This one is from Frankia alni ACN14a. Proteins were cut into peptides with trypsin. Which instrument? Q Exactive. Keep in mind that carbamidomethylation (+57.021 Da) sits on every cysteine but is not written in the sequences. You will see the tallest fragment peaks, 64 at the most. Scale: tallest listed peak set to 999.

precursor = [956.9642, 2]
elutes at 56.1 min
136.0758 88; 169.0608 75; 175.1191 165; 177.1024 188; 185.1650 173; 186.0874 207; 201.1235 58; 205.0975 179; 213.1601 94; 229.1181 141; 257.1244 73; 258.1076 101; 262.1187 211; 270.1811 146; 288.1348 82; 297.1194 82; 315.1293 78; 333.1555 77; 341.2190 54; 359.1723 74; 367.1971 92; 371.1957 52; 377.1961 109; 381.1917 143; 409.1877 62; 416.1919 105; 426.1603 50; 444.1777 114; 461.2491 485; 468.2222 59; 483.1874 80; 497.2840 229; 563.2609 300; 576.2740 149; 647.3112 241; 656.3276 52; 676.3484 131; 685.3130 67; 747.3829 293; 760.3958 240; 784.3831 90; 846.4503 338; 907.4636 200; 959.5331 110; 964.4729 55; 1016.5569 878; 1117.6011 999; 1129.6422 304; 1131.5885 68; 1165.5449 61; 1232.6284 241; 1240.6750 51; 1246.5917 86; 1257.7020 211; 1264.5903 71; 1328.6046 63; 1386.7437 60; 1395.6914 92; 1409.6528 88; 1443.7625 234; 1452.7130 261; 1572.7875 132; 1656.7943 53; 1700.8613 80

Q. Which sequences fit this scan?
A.
- GQAGFGYDPLFLADGQTR: 99%

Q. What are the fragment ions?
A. y1 = 175.1191, y4 = 461.2491, y5 = 576.2740, y6 = 647.3112, y7 = 760.3958, y8 = 907.4636, y10 = 1117.6011, y11 = 1232.6284, y12 = 1395.6914, y13 = 1452.7130, y15 = 1656.7943, b2 = 186.0874, b3 = 257.1244, b2-NH3 = 169.0608, b4-NH3 = 297.1194, int(GFG) = 262.1187, int(AGFG) = 333.1555, int(FGYD) = 483.1874, imm(Y) = 136.0758

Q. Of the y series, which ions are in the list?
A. y1, y4, y5, y6, y7, y8, y10, y11, y12, y13 and y15.

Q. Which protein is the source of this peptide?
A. dITP/XTP pyrophosphatase (FRAAL1502, Q0RQL6), residues 152 to 169.

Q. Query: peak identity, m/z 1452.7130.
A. m/z 1452.7130 is due to y13, that is, the last 13 residues (GYDPLFLADGQTR), charge 1+.

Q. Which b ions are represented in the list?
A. b2 and b3.